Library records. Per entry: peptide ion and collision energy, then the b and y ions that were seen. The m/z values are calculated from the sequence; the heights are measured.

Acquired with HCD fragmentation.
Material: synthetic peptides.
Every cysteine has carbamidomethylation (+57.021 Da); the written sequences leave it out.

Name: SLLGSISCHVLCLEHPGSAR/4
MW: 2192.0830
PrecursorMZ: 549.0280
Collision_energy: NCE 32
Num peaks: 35
175.119 4 y1
201.123 70 b2
244.135 10 y5^2
246.156 1 y2
312.664 14 y6^2
314.207 5 b3
333.188 1 y3
371.229 2 b4
377.186 2 y7^2
390.210 6 y4
433.728 3 y8^2
458.261 1 b5
459.235 5 y12^3
487.262 90 y5
512.578 5 y13^3
513.743 9 y9^2
541.589 24 y14^3
570.285 16 y10^2
579.284 17 y15^3
608.294 24 y16^3
619.819 14 y11^2
624.321 20 y6
627.302 100 y17^3
664.996 70 y18^3
688.349 22 y12^2
753.364 10 y7
768.364 12 y13^2
811.880 32 y14^2
866.448 5 y8
868.422 4 y15^2
911.938 6 y16^2
940.449 9 y17^2
1026.479 7 y9
1139.563 8 y10
1238.631 3 y11

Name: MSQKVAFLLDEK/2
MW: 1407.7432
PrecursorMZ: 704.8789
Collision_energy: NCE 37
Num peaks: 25
147.113 62 y1
219.080 18 b2
276.155 100 y2
323.173 1 b6^2
347.138 16 b3
382.713 2 y6^2
391.182 84 y3
396.707 2 b7^2
475.233 13 b4
504.266 67 y4
531.813 6 y9^2
567.305 1 b10^2
574.302 41 b5
617.350 50 y5
639.359 4 y11^2
645.339 17 b6
764.419 44 y6
792.407 11 b7
835.456 80 y7
905.491 9 b8
934.524 57 y8
1062.619 25 y9
1133.602 2 b10
1190.678 1 y10
1277.710 4 y11

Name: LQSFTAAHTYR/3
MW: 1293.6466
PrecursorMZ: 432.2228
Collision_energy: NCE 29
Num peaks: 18
175.119 23 y1
242.150 23 b2
288.648 8 y4^2
324.167 7 y5^2
338.182 8 y2
359.685 14 y6^2
410.209 49 y7^2
439.230 19 y3
483.743 12 y8^2
527.259 100 y9^2
576.289 31 y4
577.298 10 b5
591.289 22 y10^2
647.326 34 y5
648.335 9 b6
718.363 26 y6
719.372 11 b7
819.411 34 y7

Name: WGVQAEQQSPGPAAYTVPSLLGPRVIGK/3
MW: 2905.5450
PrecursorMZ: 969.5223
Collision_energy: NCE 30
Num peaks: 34
147.113 3 y1
204.134 4 y2
244.108 13 b2
343.176 9 b3
471.235 9 b4
476.819 2 y9^2
542.272 8 b5
568.861 47 y11^2
618.395 3 y12^2
669.441 4 y6
671.315 10 b6
726.462 15 y7
750.451 4 y14^2
799.373 8 b7
839.546 10 y8
870.014 7 y17^2
898.525 5 y18^2
927.432 11 b8
947.051 34 y19^2
952.630 5 y9
990.568 17 y20^2
1014.464 14 b9
1039.662 7 y10
1054.597 5 y21^2
1118.626 5 y22^2
1136.715 100 y11
1168.538 5 b11
1183.147 6 y23^2
1218.666 11 y24^2
1235.783 9 y12
1282.695 4 y25^2
1407.665 7 b14
1499.894 8 y14
1570.932 4 y15

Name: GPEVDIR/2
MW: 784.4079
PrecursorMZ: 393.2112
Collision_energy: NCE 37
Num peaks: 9
155.081 19 b2
175.119 19 y1
284.124 5 b3
288.203 100 y2
364.701 1 y6^2
403.230 7 y3
502.298 8 y4
631.341 17 y5
728.394 1 y6

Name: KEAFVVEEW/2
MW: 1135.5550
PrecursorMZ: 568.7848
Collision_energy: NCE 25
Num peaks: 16
205.097 78 y1
258.145 3 b2
329.182 4 b3
334.140 19 y2
337.697 2 b6^2
402.219 4 b7^2
463.182 11 y3
466.740 2 b8^2
476.250 9 b4
562.251 13 y4
575.319 40 b5
661.319 4 y5
674.387 50 b6
803.430 51 b7
808.388 1 y6
932.472 100 b8

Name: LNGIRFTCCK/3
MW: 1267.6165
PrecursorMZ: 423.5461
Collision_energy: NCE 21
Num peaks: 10
147.113 3 y1
228.134 11 b2
307.143 1 y2
358.149 1 y5^2
436.199 3 y6^2
467.174 1 y3
492.741 2 y7^2
521.252 100 y8^2
568.222 1 y4
578.273 65 y9^2

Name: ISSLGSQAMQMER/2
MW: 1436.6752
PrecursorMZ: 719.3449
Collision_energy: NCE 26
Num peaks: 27
175.119 9 y1
201.123 16 b2
288.155 12 b3
304.162 8 y2
401.239 5 b4
435.202 15 y3
458.261 4 b5
490.718 2 y8^2
519.229 5 y9^2
545.293 1 b6
563.261 17 y4
575.771 16 y10^2
619.287 25 y11^2
662.803 12 y12^2
673.352 4 b7
694.301 30 y5
744.389 3 b8
765.338 38 y6
875.429 2 b9
893.397 25 y7
980.429 33 y8
1003.488 2 b10
1037.450 100 y9
1150.534 16 y10
1237.566 16 y11
1263.571 2 b12
1324.598 11 y12